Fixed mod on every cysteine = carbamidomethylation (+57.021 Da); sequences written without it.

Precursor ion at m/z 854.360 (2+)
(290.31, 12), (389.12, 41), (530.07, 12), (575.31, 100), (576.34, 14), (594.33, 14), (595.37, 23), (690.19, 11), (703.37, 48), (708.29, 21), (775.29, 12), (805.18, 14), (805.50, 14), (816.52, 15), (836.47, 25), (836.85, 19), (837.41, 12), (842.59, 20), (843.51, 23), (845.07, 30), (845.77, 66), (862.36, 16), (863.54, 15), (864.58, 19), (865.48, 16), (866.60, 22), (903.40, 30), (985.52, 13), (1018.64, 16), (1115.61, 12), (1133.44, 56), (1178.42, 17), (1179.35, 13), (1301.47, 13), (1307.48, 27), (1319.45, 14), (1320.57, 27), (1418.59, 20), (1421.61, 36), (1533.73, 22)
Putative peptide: SAQDQCDSLQGEVDR
Confidence: very strong
Formula: C65H106N22O30S
Matched intensity: 61%
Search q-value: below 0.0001
Source protein: C2 NT-type domain-containing protein (AB1Y20_021771, A0AB34JME7)
Position in protein: 426-440
Protein's organism: Prymnesium parvum
Measured neutral mass: 1706.705 Da
Residues whose order the peaks leave open: S1-A2, D4-Q5, G11-E12
Ions assigned:
290.31: y_2
389.12: y_3
530.07: b_5
575.31: y_5
576.34: y_5 isotope
690.19: b_6
703.37: y_6
775.29: y_13++
805.18: b_7
816.52: y_7
845.77: precursor-H2O++
903.40: y_8
1018.64: y_9
1133.44: b_10
1178.42: y_10
1179.35: y_10 isotope
1301.47: b_12-H2O
1319.45: b_12
1418.59: b_13
1421.61: y_12
1533.73: b_14

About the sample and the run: In terms of species, the sample is from Prymnesium parvum. Conditions of this sample: strain: 12B1; material: lyophilized cell pellet; extract: tryptic peptides (urea/SDS lysate). For digestion, trypsin was used. Precursors were fragmented using CID; instrument: Orbitrap Fusion. MS2 resolution: low (0.5 m/z tolerance).